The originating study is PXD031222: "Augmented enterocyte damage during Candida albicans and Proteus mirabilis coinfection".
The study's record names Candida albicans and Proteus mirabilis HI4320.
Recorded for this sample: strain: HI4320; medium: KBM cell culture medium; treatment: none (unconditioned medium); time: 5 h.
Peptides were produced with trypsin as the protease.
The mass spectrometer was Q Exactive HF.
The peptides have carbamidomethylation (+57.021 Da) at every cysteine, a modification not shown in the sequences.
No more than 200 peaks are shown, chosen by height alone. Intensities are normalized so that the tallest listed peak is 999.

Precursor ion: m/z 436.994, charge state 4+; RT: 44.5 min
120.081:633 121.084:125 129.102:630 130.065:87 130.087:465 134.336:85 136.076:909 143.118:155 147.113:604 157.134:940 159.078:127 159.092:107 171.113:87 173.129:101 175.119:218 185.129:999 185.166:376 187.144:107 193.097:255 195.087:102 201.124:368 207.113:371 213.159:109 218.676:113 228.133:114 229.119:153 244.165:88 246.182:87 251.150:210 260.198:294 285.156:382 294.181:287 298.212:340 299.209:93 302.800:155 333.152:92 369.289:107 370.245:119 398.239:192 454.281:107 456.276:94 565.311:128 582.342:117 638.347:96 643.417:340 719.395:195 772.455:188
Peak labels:
- 147.113: y1
- 260.198: y2
- 454.281: y4
- 582.342: y5
- 719.395: y6
- 185.129: b2
- 298.212: b3
- 129.102: y1-18
- 130.087: y1-17
- 565.311: y5-17
- 157.134: a2
- 285.156: int. GNL
Top candidate: IALVPTM(ox)GNLHQGHLK [fairly high]
Modifications: oxidation on M7
Calculated monoisotopic mass: 1743.9454 Da
Cleavages seen: 7 of 15
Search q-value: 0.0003
Precursor neutral mass: 1743.947 Da
Stretches of unproven order: I1-A2, V4-L10, G13-H14